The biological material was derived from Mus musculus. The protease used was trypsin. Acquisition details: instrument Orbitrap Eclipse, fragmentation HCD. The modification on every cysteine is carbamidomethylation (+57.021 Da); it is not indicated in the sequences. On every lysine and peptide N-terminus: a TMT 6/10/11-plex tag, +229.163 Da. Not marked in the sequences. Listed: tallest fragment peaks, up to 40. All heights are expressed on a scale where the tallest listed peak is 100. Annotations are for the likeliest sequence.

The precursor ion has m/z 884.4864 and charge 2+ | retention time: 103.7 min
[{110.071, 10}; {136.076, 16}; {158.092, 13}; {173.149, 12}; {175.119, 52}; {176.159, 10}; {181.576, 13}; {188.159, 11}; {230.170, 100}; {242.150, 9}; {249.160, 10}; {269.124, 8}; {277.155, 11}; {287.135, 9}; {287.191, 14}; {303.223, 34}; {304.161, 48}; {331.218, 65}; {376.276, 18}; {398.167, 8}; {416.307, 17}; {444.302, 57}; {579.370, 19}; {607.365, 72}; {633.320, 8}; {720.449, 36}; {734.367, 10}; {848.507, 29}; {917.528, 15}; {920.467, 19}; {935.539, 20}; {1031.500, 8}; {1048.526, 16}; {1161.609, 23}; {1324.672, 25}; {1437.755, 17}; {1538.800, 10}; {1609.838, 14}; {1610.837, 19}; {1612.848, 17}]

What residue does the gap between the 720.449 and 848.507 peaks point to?
Gap: 128.058 | Match: glutamine (Q) | Residue mass: 128.059

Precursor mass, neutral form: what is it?
Evaluating 2 × (m/z − 1.00728) gives 1766.958 Da.

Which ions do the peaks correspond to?
y1 175.119
y2 304.161
y5 633.320
y6 734.367
y8 920.467
y9 1048.526
y10 1161.609
y11 1324.672
y12 1437.755
b1 331.218
b2 444.302
b3 607.365
b4 720.449
b5 848.507
b6 935.539
y1-NH3 158.092
y2-NH3 287.135
y9-NH3 1031.500
b6-H2O 917.528
a1 303.223
a2 416.307
a3 579.370
int LQ 242.150
int LY-CO 249.160
int LY 277.155
Y immonium 136.076
cleaved tag 230.170

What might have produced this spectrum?
TLYLQSVTSIEER - 99%

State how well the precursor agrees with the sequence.
Against the calculated m/z of 884.4881, the error is -2.0 ppm.

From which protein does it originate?
NEDD8-activating enzyme E1 catalytic subunit (Uba3, Q8C878), residues 412 to 424.

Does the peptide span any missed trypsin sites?
The peptide contains none.